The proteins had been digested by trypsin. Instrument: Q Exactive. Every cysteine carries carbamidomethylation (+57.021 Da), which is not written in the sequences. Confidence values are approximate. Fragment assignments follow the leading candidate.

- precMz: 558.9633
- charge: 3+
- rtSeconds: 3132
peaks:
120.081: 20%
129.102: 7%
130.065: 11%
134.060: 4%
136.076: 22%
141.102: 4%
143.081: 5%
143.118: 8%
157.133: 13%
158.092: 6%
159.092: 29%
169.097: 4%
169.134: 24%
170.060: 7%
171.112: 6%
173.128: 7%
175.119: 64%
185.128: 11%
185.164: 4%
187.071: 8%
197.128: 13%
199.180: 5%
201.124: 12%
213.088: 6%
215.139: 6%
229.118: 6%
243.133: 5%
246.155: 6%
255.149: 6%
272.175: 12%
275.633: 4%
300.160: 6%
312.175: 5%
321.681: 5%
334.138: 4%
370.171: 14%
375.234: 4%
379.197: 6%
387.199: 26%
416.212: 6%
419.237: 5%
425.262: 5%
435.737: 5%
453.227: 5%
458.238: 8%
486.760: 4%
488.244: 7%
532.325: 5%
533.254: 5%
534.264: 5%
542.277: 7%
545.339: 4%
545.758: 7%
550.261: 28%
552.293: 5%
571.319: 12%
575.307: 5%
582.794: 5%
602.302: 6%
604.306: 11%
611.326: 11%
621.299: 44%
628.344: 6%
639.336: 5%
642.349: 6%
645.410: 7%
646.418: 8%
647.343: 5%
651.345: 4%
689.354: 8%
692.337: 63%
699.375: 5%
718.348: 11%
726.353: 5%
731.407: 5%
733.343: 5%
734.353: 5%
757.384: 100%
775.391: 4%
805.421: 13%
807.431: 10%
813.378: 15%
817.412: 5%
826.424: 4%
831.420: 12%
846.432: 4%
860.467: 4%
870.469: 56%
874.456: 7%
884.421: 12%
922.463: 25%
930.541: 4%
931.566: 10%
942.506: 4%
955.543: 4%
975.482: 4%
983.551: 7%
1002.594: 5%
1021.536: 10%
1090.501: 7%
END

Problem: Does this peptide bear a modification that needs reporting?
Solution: Negative.

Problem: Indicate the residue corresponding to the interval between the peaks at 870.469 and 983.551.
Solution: Between the peaks lies a gap of 113.082, matching leucine or isoleucine (L/I), for which the residue mass is 113.084.

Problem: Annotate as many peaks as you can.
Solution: 175.119 is y1; 550.261 is y4; 275.633 is y4^2; 621.299 is y5; 692.337 is y6; 805.421 is y7; 387.199 is b3; 458.238 is b4; 571.319 is b5; 321.681 is b6^2; 757.384 is b7; 379.197 is b7^2; 870.469 is b8; 435.737 is b8^2; 983.551 is b9; 158.092 is y1-NH3; 370.171 is b3-NH3; 143.081 is int(AA); 157.133 is int(AL-CO); 185.128 is int(AL); 187.071 is int(AD); 201.124 is int(DL-CO); 213.088 is int(PD); 229.118 is int(DL); 136.076 is imm(Y)

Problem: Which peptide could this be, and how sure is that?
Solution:
* RTEALADLLAAYPDR (confidence 99%)
Further peaks fit a co-eluting peptide: RLADFDLAAEAESLR (3+), giving 375.234 is y3; 718.348 is b6; 775.391 is y7; 846.432 is y8